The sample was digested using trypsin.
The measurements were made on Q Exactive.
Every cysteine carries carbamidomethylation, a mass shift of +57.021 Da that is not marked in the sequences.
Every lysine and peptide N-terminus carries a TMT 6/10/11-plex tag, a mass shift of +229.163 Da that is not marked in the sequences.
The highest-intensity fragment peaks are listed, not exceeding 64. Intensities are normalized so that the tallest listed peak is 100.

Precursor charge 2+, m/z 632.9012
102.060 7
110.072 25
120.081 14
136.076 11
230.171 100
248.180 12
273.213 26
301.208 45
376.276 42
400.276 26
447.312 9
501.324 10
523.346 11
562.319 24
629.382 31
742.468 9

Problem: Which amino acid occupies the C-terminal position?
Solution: It is lysine (K).

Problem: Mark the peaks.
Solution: whole tag = 230.171, b1 = 301.208, y1 = 376.276, b5 = 629.382, a1 = 273.213, b2 = 400.276, immonium F = 120.081, y2 = 523.346, b3 = 501.324, b6 = 742.468

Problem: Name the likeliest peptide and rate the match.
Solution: AVTAGLFK
Reliability: secure